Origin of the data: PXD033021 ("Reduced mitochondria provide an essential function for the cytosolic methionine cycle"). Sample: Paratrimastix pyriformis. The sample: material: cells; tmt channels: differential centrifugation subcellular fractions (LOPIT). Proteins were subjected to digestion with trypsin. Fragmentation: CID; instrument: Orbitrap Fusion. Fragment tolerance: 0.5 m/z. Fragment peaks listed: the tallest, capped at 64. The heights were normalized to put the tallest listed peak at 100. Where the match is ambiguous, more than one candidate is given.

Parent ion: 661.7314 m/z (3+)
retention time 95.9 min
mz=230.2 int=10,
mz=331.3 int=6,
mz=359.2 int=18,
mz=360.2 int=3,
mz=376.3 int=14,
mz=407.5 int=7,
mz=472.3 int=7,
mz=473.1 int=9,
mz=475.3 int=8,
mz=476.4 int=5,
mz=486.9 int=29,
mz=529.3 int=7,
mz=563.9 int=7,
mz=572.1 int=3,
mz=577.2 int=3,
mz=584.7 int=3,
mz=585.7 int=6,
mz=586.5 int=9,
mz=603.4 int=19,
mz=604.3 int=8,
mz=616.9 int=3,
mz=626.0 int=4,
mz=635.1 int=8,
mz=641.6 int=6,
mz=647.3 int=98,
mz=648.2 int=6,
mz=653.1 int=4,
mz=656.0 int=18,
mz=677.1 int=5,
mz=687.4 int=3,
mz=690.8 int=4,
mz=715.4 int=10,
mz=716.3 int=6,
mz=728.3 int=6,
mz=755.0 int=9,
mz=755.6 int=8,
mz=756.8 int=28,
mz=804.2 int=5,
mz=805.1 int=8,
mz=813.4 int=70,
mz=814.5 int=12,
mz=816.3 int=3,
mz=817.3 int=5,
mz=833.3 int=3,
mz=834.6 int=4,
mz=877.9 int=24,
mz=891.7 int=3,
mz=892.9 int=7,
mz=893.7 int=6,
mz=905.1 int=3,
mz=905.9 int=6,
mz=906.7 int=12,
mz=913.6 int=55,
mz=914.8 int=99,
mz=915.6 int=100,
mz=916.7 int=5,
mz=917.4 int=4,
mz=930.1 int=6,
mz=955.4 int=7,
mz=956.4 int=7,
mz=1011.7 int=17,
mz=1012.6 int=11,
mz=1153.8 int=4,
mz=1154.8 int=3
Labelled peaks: 376.3 [y1 +K(tmt)], 475.3 [y2 +V], 603.4 [y3 +Q], 914.8 [y6 +TPI], 1011.7 [y7 +P], 635.1 [y9^2 +TR], 756.8 [y11^2 +GW], 359.2 [b1 +(tmt)-E], 472.3 [b2 +L], 529.3 [b3 +G], 715.4 [b4 +W], 486.9 [b6^2 +TR], 755.0 [b11^2], 331.3 [a1], 813.4 [y5 or y12^2], 656.0 [p-H2O^3], 360.2 [b1 13C], 604.3 [y3 13C], 1012.6 [y7 13C]
Likeliest peptide: (tmt)-ELGWTRPTPIQVK(tmt) (99%)
Formula: C86[13C]8H153N21[15N]2O23; Monoisotopic mass: 1982.1719 Da; Precursor error: +0.2 ppm; Share of listed intensity explained: 44%; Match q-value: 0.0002; Protein match: ATP-dependent rRNA helicase RRP3 (PAPYR_2533, A0ABQ8URX5); Protein positions: 43-55; Protein's organism: Paratrimastix pyriformis; Residues whose order the peaks leave open: T5-R6, T8-I10